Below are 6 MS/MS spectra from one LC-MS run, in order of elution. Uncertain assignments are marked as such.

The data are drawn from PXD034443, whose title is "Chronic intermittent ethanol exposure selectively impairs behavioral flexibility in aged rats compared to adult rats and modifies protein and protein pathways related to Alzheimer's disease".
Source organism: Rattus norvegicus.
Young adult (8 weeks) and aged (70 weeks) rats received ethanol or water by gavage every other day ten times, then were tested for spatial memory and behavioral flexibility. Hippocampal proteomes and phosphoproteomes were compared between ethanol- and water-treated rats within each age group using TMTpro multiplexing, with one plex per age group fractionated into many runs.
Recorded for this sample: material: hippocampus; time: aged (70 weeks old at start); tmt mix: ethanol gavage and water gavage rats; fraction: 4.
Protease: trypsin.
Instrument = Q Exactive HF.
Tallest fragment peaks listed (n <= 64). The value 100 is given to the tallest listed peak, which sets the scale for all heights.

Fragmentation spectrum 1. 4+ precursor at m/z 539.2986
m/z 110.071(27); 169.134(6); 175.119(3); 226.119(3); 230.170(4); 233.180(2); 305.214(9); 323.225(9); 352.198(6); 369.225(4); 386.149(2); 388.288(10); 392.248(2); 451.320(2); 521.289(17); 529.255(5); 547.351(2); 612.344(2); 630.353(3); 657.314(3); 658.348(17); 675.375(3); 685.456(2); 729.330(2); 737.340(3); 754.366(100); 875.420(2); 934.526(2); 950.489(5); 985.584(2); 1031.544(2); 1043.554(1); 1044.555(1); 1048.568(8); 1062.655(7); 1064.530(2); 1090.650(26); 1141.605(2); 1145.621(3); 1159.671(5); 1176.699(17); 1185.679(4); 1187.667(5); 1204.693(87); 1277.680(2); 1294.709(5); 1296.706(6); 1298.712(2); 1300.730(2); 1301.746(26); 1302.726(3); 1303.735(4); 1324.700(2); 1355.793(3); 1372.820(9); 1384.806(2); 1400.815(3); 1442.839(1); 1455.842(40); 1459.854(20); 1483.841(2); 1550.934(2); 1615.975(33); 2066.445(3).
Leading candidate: [+304.2071]-SEHK[+304.2071]NPVPQC[+57.0215]PPR (prob. 99%)
Precursor error: -0.4 ppm | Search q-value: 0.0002 | Precursor neutral mass: 2153.165 Da
Fragment assignments:
m/z 110.071(27) [immonium H]; 169.134(6) [?]; 175.119(3) [y_1]; 226.119(3) [PQ internal]; 230.170(4) [?]; 233.180(2) [?]; 305.214(9) [whole tag]; 323.225(9) [?]; 352.198(6) [y_3-NH3]; 369.225(4) [y_3]; 386.149(2) [PQC[+57.0215] internal]; 388.288(10) [?]; 392.248(2) [b_1]; 451.320(2) [?]; 521.289(17) [b_2]; 529.255(5) [y_4]; 547.351(2) [K[+304.2071]N internal]; 612.344(2) [?]; 630.353(3) [a_3]; 657.314(3) [y_5]; 658.348(17) [b_3]; 675.375(3) [?]; 685.456(2) [?]; 729.330(2) [?]; 737.340(3) [y_6-NH3]; 754.366(100) [y_6]; 875.420(2) [?]; 934.526(2) [?]; 950.489(5) [y_8]; 985.584(2) [?]; 1031.544(2) [?]; 1043.554(1) [?]; 1044.555(1) [?]; 1048.568(8) [?]; 1062.655(7) [a_4]; 1064.530(2) [y_9]; 1090.650(26) [b_4]; 1141.605(2) [?]; 1145.621(3) [?]; 1159.671(5) [?]; 1176.699(17) [a_5]; 1185.679(4) [?]; 1187.667(5) [b_5-NH3]; 1204.693(87) [b_5]; 1277.680(2) [?]; 1294.709(5) [?]; 1296.706(6) [?]; 1298.712(2) [?]; 1300.730(2) [?]; 1301.746(26) [b_6]; 1302.726(3) [?]; 1303.735(4) [?]; 1324.700(2) [?]; 1355.793(3) [?]; 1372.820(9) [a_7]; 1384.806(2) [?]; 1400.815(3) [b_7]; 1442.839(1) [?]; 1455.842(40) [?]; 1459.854(20) [?]; 1483.841(2) [?]; 1550.934(2) [?]; 1615.975(33) [?]; 2066.445(3) [?].

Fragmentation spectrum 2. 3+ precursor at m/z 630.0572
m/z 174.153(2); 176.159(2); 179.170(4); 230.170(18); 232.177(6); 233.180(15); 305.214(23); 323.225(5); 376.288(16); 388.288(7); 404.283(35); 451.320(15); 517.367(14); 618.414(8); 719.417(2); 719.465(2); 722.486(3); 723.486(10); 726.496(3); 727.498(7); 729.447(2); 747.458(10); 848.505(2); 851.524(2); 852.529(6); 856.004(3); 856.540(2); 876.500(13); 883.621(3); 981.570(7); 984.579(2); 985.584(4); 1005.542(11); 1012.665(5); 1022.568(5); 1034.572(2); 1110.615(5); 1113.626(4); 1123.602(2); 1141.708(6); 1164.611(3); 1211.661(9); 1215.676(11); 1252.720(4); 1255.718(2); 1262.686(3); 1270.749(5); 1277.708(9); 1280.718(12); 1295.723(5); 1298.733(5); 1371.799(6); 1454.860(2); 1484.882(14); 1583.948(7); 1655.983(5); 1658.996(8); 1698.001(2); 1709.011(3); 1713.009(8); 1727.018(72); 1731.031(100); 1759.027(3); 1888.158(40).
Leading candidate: [+304.2071]-VLTEEEK[+304.2071]K[+304.2071] (prob. 99%)
Precursor error: -0.0 ppm | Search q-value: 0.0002 | Precursor neutral mass: 1887.150 Da
Fragment assignments:
m/z 174.153(2) [?]; 176.159(2) [?]; 179.170(4) [?]; 230.170(18) [?]; 232.177(6) [?]; 233.180(15) [?]; 305.214(23) [whole tag]; 323.225(5) [?]; 376.288(16) [a_1]; 388.288(7) [?]; 404.283(35) [b_1]; 451.320(15) [y_1]; 517.367(14) [b_2]; 618.414(8) [b_3]; 719.417(2) [?]; 719.465(2) [a_4]; 722.486(3) [?]; 723.486(10) [?]; 726.496(3) [?]; 727.498(7) [?]; 729.447(2) [b_4-H2O]; 747.458(10) [b_4]; 848.505(2) [a_5]; 851.524(2) [?]; 852.529(6) [?]; 856.004(3) [?]; 856.540(2) [?]; 876.500(13) [b_5]; 883.621(3) [y_2]; 981.570(7) [?]; 984.579(2) [?]; 985.584(4) [?]; 1005.542(11) [b_6]; 1012.665(5) [y_3]; 1022.568(5) [?]; 1034.572(2) [?]; 1110.615(5) [?]; 1113.626(4) [?]; 1123.602(2) [?]; 1141.708(6) [y_4]; 1164.611(3) [?]; 1211.661(9) [?]; 1215.676(11) [?]; 1252.720(4) [?]; 1255.718(2) [?]; 1262.686(3) [?]; 1270.749(5) [y_5]; 1277.708(9) [?]; 1280.718(12) [?]; 1295.723(5) [?]; 1298.733(5) [?]; 1371.799(6) [y_6]; 1454.860(2) [?]; 1484.882(14) [y_7]; 1583.948(7) [?]; 1655.983(5) [?]; 1658.996(8) [?]; 1698.001(2) [?]; 1709.011(3) [?]; 1713.009(8) [?]; 1727.018(72) [?]; 1731.031(100) [?]; 1759.027(3) [?]; 1888.158(40) [p].

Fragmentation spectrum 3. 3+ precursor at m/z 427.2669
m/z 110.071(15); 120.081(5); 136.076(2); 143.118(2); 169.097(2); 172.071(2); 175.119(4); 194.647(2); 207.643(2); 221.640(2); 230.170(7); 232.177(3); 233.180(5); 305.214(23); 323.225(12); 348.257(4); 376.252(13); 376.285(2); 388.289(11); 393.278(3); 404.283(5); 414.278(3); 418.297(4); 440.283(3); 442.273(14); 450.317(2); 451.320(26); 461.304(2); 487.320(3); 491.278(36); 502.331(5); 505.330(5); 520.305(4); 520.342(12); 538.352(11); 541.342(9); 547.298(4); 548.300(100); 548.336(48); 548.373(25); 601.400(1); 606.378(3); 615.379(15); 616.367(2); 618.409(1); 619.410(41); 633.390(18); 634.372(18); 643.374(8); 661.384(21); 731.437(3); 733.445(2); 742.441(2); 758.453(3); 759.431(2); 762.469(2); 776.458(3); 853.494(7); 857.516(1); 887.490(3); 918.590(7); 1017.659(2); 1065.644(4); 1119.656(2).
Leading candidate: [+304.2071]-EGGLPAK[+304.2071] (prob. 75%)
Precursor neutral mass: 1278.779 Da
Fragment assignments:
m/z 110.071(15) [?]; 120.081(5) [?]; 136.076(2) [?]; 143.118(2) [?]; 169.097(2) [?]; 172.071(2) [?]; 175.119(4) [?]; 194.647(2) [?]; 207.643(2) [?]; 221.640(2) [?]; 230.170(7) [?]; 232.177(3) [?]; 233.180(5) [?]; 305.214(23) [whole tag]; 323.225(12) [?]; 348.257(4) [?]; 376.252(13) [?]; 376.285(2) [?]; 388.289(11) [?]; 393.278(3) [?]; 404.283(5) [?]; 414.278(3) [?]; 418.297(4) [?]; 440.283(3) [?]; 442.273(14) [?]; 450.317(2) [?]; 451.320(26) [y_1]; 461.304(2) [?]; 487.320(3) [?]; 491.278(36) [b_2]; 502.331(5) [?]; 505.330(5) [y_2-NH3]; 520.305(4) [a_3]; 520.342(12) [?]; 538.352(11) [?]; 541.342(9) [?]; 547.298(4) [?]; 548.300(100) [b_3]; 548.336(48) [?]; 548.373(25) [?]; 601.400(1) [y_3-H2O]; 606.378(3) [?]; 615.379(15) [?]; 616.367(2) [?]; 618.409(1) [?]; 619.410(41) [y_3]; 633.390(18) [a_4]; 634.372(18) [?]; 643.374(8) [b_4-H2O]; 661.384(21) [b_4]; 731.437(3) [?]; 733.445(2) [?]; 742.441(2) [?]; 758.453(3) [?]; 759.431(2) [?]; 762.469(2) [?]; 776.458(3) [?]; 853.494(7) [?]; 857.516(1) [?]; 887.490(3) [?]; 918.590(7) [?]; 1017.659(2) [?]; 1065.644(4) [?]; 1119.656(2) [?].

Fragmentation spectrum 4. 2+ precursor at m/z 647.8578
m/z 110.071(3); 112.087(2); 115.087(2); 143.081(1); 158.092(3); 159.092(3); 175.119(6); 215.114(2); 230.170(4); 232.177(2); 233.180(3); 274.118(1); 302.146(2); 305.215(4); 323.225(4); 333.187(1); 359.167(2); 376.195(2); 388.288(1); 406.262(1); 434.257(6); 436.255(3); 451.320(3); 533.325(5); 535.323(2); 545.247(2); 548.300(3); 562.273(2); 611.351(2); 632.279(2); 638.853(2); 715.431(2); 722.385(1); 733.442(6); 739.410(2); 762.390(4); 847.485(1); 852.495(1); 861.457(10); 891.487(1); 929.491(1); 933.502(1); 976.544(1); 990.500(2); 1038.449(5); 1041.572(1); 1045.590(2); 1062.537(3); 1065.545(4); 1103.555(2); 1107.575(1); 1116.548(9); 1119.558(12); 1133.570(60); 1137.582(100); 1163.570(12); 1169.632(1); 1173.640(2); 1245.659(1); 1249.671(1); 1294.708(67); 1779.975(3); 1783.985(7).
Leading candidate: [+304.2071]-EVISWGSGR (prob. 99%)
Precursor error: +0.7 ppm | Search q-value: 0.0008 | Precursor neutral mass: 1293.701 Da
Fragment assignments:
m/z 110.071(3) [?]; 112.087(2) [immonium R-NH3]; 115.087(2) [?]; 143.081(1) [?]; 158.092(3) [y_1-NH3]; 159.092(3) [immonium W]; 175.119(6) [y_1]; 215.114(2) [y_2-NH3]; 230.170(4) [?]; 232.177(2) [?]; 233.180(3) [?]; 274.118(1) [?]; 302.146(2) [y_3-NH3]; 305.215(4) [whole tag]; 323.225(4) [?]; 333.187(1) [?]; 359.167(2) [y_4-NH3]; 376.195(2) [y_4]; 388.288(1) [?]; 406.262(1) [a_1]; 434.257(6) [b_1]; 436.255(3) [?]; 451.320(3) [?]; 533.325(5) [b_2]; 535.323(2) [?]; 545.247(2) [y_5-NH3]; 548.300(3) [?]; 562.273(2) [y_5]; 611.351(2) [?]; 632.279(2) [y_6-NH3]; 638.853(2) [p-H2O++]; 715.431(2) [b_4-H2O]; 722.385(1) [?]; 733.442(6) [b_4]; 739.410(2) [?]; 762.390(4) [y_7]; 847.485(1) [?]; 852.495(1) [?]; 861.457(10) [y_8]; 891.487(1) [?]; 929.491(1) [?]; 933.502(1) [?]; 976.544(1) [b_6]; 990.500(2) [?]; 1038.449(5) [?]; 1041.572(1) [?]; 1045.590(2) [?]; 1062.537(3) [?]; 1065.545(4) [?]; 1103.555(2) [?]; 1107.575(1) [?]; 1116.548(9) [?]; 1119.558(12) [?]; 1133.570(60) [?]; 1137.582(100) [?]; 1163.570(12) [?]; 1169.632(1) [?]; 1173.640(2) [?]; 1245.659(1) [?]; 1249.671(1) [?]; 1294.708(67) [p]; 1779.975(3) [?]; 1783.985(7) [?].

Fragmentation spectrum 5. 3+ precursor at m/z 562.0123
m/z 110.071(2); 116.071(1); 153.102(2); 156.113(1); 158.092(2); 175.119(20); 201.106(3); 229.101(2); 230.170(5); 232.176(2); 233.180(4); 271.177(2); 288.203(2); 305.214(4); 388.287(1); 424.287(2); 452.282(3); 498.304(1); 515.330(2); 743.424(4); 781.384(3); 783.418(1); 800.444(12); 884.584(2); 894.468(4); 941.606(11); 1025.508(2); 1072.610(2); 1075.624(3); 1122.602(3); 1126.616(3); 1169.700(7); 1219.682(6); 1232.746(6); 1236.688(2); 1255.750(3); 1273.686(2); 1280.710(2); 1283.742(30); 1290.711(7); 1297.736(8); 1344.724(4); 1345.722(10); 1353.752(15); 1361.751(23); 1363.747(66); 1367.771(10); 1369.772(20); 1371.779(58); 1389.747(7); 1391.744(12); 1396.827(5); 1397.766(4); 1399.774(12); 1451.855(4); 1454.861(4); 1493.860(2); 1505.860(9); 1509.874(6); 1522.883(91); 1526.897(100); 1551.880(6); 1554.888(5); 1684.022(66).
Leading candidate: [+304.2071]-FK[+304.2071]GPMNILR (prob. 99%)
Precursor error: -0.0 ppm | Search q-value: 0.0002 | Precursor neutral mass: 1683.015 Da
Fragment assignments:
m/z 110.071(2) [?]; 116.071(1) [?]; 153.102(2) [?]; 156.113(1) [?]; 158.092(2) [y_1-NH3]; 175.119(20) [y_1]; 201.106(3) [?]; 229.101(2) [?]; 230.170(5) [?]; 232.176(2) [?]; 233.180(4) [?]; 271.177(2) [y_2-NH3]; 288.203(2) [y_2]; 305.214(4) [whole tag]; 388.287(1) [?]; 424.287(2) [a_1]; 452.282(3) [b_1]; 498.304(1) [y_4-NH3]; 515.330(2) [y_4]; 743.424(4) [y_6]; 781.384(3) [?]; 783.418(1) [y_7-NH3]; 800.444(12) [y_7]; 884.584(2) [b_2]; 894.468(4) [?]; 941.606(11) [b_3]; 1025.508(2) [?]; 1072.610(2) [?]; 1075.624(3) [?]; 1122.602(3) [?]; 1126.616(3) [?]; 1169.700(7) [b_5]; 1219.682(6) [?]; 1232.746(6) [y_8]; 1236.688(2) [?]; 1255.750(3) [a_6]; 1273.686(2) [?]; 1280.710(2) [?]; 1283.742(30) [b_6]; 1290.711(7) [?]; 1297.736(8) [?]; 1344.724(4) [?]; 1345.722(10) [?]; 1353.752(15) [?]; 1361.751(23) [?]; 1363.747(66) [?]; 1367.771(10) [?]; 1369.772(20) [?]; 1371.779(58) [?]; 1389.747(7) [?]; 1391.744(12) [?]; 1396.827(5) [b_7]; 1397.766(4) [?]; 1399.774(12) [?]; 1451.855(4) [?]; 1454.861(4) [?]; 1493.860(2) [?]; 1505.860(9) [?]; 1509.874(6) [?]; 1522.883(91) [?]; 1526.897(100) [?]; 1551.880(6) [?]; 1554.888(5) [?]; 1684.022(66) [p].

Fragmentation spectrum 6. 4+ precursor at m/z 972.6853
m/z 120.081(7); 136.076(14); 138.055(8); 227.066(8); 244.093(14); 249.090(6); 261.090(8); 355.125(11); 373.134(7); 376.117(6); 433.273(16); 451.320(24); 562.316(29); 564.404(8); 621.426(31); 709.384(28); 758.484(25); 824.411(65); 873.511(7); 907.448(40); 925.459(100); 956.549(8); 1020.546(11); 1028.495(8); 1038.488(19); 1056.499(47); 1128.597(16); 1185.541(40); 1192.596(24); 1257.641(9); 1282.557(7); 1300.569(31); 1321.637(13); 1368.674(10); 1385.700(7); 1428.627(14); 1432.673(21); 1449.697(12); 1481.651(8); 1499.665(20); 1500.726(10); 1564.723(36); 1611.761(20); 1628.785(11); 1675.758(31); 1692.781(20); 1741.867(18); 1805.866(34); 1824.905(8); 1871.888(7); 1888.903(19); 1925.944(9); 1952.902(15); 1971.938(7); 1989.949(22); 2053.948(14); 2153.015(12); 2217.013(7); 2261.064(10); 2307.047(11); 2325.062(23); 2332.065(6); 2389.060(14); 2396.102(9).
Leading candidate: [+304.2071]-QEFDTMEDQAGDYTM[+15.9949]LQDQEGDM[+15.9949]DHGLK[+304.2071] (prob. 99%)
Precursor error: +0.4 ppm | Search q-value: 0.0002 | Precursor neutral mass: 3886.712 Da
Fragment assignments:
m/z 120.081(7) [immonium F]; 136.076(14) [immonium Y]; 138.055(8) [?]; 227.066(8) [?]; 244.093(14) [DQ internal]; 249.090(6) [TM[+15.9949] internal]; 261.090(8) [ME internal]; 355.125(11) [EDQ-H2O internal]; 373.134(7) [EDQ internal]; 376.117(6) [MED internal]; 433.273(16) [b_1]; 451.320(24) [y_1]; 562.316(29) [b_2]; 564.404(8) [y_2]; 621.426(31) [y_3]; 709.384(28) [b_3]; 758.484(25) [y_4]; 824.411(65) [b_4]; 873.511(7) [y_5]; 907.448(40) [b_5-H2O]; 925.459(100) [b_5]; 956.549(8) [y_6-CH4SO]; 1020.546(11) [y_6]; 1028.495(8) [?]; 1038.488(19) [b_6-H2O]; 1056.499(47) [b_6]; 1128.597(16) [y_8-CH4SO]; 1185.541(40) [b_7]; 1192.596(24) [y_8]; 1257.641(9) [y_9-CH4SO]; 1282.557(7) [b_8-H2O]; 1300.569(31) [b_8]; 1321.637(13) [y_9]; 1368.674(10) [?]; 1385.700(7) [y_10-CH4SO]; 1428.627(14) [b_9]; 1432.673(21) [y_10-NH3]; 1449.697(12) [y_10]; 1481.651(8) [b_10-H2O]; 1499.665(20) [b_10]; 1500.726(10) [y_11-CH4SO]; 1564.723(36) [y_11]; 1611.761(20) [?]; 1628.785(11) [y_12-CH4SO]; 1675.758(31) [y_12-NH3]; 1692.781(20) [y_12]; 1741.867(18) [y_13-CH4SO]; 1805.866(34) [y_13]; 1824.905(8) [?]; 1871.888(7) [?]; 1888.903(19) [y_14-CH4SO]; 1925.944(9) [?]; 1952.902(15) [y_14]; 1971.938(7) [?]; 1989.949(22) [y_15-CH4SO]; 2053.948(14) [y_15]; 2153.015(12) [y_16-CH4SO]; 2217.013(7) [y_16]; 2261.064(10) [?]; 2307.047(11) [?]; 2325.062(23) [y_18-CH4SO]; 2332.065(6) [?]; 2389.060(14) [y_18]; 2396.102(9) [y_19-CH4SO].